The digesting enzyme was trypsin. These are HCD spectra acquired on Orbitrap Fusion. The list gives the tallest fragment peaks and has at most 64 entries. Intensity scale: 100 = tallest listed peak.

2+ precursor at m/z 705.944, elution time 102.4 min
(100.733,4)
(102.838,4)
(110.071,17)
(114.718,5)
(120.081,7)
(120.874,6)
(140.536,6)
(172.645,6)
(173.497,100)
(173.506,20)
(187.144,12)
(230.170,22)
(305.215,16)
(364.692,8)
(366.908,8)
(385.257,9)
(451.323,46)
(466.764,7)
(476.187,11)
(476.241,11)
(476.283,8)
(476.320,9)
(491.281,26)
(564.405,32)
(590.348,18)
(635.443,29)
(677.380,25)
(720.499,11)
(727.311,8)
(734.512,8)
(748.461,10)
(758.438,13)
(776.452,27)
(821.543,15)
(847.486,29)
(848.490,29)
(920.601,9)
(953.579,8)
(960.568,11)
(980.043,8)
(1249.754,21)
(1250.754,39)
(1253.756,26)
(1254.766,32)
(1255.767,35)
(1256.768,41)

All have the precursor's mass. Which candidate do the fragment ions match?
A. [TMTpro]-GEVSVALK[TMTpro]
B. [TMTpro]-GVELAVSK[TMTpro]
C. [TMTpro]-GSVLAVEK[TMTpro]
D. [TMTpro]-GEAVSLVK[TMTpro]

Answer: A
Ion matches (b and y): 11 for A, 4 for B, 2 for C and 4 for D.

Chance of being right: 99%
Fragment annotation: 305.22 = tag ion; 451.32 = y1; 491.28 = b2; 564.41 = y2; 590.35 = b3; 635.44 = y3; 677.38 = b4; 734.51 = y4; 758.44 = b5-H2O; 776.45 = b5; 821.54 = y5; 847.49 = b6; 848.49 = b6 13C; 960.57 = b7